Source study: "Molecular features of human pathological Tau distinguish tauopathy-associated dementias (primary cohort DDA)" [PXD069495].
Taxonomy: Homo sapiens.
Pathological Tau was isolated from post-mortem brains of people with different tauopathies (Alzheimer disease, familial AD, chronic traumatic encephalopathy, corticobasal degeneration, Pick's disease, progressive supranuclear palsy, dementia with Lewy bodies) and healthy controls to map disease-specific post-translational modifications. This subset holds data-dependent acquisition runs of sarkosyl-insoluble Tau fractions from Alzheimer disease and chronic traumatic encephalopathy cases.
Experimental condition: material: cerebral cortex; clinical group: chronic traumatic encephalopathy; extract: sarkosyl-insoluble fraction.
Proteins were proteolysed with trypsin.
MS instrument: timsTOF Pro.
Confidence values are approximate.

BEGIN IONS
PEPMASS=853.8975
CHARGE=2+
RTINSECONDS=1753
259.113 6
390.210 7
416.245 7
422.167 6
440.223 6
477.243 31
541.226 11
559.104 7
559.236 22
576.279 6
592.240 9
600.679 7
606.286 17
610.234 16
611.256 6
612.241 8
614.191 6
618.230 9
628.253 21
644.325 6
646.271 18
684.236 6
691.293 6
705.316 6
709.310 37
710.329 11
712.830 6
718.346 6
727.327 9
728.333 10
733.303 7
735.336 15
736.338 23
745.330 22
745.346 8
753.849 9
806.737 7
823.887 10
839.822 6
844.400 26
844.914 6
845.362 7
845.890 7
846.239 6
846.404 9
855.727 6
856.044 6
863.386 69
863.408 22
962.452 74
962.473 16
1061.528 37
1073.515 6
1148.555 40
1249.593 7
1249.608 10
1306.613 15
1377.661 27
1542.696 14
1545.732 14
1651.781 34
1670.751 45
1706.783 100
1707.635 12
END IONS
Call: EAEAGTSVVQEESSAGR 99%
Formula: C67H111N21O31
Calculated monoisotopic mass: 1705.7755 Da
Precursor error: +2.9 ppm
Explained intensity: 57%
Bonds covered: 12 of 16
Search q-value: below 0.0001
Taxon: Homo sapiens
Observed mass: 1705.780 Da
Order not shown by the fragments: E1-A2, S14-R17
Annotation:
* 1706.783 = precursor
* 962.452 = y9
* 863.386 = y8
* 1148.555 = y11
* 1061.528 = y10
* 477.243 = y5
* 1377.661 = y14
* 844.400 = b9
* 559.236 = b6
* 745.330 = b8
* 628.253 = b7-H2O
* 646.271 = b7
* 606.286 = y6
* 735.336 = y7
* 1306.613 = y13
* 541.226 = b6-H2O
* 1249.608 = y12
* 727.327 = b8-H2O
* 753.849 = y15^2
* 745.346 = y15-NH3^2
* 390.210 = y4
* 845.362 = y8-H2O